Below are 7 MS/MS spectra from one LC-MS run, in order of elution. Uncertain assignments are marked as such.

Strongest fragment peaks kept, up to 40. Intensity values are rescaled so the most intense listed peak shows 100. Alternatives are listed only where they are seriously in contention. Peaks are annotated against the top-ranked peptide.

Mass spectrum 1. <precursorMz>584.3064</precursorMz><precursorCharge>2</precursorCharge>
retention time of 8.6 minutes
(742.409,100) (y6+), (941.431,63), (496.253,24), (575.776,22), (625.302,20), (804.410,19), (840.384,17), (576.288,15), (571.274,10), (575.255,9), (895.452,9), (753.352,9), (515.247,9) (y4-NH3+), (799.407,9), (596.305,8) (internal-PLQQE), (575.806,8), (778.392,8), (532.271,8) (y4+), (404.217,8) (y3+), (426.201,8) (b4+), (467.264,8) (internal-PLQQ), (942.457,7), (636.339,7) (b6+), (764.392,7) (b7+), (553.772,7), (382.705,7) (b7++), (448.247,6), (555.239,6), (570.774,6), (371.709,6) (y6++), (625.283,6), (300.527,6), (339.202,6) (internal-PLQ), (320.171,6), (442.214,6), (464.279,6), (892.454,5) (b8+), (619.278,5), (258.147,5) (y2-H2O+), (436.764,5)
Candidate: [Glu->pyro-Glu]-EEGKPLQQEK
Probability correct: 0.30

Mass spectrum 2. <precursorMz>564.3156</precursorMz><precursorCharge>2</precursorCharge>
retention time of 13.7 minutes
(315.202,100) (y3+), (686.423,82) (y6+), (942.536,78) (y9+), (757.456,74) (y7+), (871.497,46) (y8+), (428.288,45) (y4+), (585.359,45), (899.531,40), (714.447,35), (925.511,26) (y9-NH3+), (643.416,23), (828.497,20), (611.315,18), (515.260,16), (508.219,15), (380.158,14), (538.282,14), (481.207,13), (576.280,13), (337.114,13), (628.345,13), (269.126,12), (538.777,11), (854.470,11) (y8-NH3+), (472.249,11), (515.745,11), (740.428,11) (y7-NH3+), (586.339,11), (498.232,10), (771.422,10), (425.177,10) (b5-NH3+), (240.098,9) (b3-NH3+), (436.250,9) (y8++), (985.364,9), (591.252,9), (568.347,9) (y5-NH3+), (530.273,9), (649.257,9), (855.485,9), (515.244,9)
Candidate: GQANATR[Deamidated]IPAK
Probability correct: 0.90

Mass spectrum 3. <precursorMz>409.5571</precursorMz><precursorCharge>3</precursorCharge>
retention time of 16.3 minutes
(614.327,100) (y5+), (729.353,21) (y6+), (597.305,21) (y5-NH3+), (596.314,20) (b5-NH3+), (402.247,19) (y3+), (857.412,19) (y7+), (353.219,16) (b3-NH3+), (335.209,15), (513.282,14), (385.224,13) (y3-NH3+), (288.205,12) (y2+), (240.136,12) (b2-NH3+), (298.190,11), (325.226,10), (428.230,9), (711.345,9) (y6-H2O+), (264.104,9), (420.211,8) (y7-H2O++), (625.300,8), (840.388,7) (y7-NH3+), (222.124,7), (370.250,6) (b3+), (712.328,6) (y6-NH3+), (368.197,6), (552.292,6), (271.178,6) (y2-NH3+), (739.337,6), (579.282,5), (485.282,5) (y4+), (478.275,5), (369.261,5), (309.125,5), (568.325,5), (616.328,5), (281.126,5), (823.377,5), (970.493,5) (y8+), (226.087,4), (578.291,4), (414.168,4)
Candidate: QKLQDET[Dehydrated]NLR
Probability correct: 0.85

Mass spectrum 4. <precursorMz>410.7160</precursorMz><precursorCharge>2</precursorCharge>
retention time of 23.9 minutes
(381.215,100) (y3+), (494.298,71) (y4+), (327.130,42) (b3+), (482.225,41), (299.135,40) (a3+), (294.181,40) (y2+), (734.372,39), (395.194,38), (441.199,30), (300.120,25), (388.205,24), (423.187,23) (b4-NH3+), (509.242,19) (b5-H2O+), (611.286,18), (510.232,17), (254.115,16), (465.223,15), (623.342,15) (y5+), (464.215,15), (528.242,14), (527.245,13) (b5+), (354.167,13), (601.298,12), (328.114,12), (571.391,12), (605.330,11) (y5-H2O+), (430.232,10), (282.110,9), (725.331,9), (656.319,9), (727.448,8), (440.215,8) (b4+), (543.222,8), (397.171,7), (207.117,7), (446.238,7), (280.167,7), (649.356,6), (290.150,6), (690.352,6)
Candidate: NT[Dehydrated]EISFK
Probability correct: 0.85

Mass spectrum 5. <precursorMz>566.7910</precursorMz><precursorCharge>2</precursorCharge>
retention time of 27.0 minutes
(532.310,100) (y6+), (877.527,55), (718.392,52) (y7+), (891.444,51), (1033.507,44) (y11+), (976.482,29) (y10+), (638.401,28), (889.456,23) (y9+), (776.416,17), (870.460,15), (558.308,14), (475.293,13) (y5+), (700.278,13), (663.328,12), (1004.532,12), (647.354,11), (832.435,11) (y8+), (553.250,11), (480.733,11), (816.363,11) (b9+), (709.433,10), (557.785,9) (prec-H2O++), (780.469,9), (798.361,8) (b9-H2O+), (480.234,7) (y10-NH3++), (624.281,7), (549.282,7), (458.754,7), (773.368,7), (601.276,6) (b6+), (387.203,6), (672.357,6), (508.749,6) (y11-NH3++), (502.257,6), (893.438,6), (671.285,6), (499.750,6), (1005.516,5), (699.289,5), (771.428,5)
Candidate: VGSGNWGSAVAK
Probability correct: 0.99

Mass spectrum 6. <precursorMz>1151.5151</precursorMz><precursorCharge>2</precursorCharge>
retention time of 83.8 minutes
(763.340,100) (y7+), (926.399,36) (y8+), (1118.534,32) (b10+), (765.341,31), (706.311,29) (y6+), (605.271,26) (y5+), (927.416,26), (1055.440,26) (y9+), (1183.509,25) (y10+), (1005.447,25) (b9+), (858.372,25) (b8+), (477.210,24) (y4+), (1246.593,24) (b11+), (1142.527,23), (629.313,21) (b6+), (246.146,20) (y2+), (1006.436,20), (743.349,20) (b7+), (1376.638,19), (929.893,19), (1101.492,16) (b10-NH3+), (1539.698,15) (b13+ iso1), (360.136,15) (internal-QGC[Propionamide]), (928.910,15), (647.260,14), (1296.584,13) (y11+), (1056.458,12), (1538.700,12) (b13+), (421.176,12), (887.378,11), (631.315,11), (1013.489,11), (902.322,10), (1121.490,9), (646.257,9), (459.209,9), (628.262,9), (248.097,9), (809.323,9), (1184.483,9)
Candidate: AAC[Propionamide]AQLNDFLQEYGTQGC[Propionamide]QV via the M+1 peak
Probability correct: 0.85

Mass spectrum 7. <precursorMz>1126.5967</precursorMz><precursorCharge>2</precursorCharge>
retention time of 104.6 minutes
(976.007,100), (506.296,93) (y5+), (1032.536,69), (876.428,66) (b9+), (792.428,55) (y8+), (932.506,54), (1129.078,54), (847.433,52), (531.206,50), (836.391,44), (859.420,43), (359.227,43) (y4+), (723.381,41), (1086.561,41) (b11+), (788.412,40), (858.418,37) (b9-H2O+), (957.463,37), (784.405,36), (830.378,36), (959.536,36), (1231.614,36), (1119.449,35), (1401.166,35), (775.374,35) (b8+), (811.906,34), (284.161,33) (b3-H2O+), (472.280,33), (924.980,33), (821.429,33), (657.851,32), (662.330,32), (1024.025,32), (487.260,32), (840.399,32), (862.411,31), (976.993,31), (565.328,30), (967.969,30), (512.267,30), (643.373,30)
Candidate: STLITDGSTPINLFNTAFGLLG
Probability correct: 0.90

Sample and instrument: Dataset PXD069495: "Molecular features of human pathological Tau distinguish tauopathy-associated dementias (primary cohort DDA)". The sample comes from Homo sapiens. Experimental condition: material: cerebral cortex; clinical group: Alzheimer disease; extract: sarkosyl-insoluble fraction. Protein cleavage by trypsin. The data come from timsTOF Pro.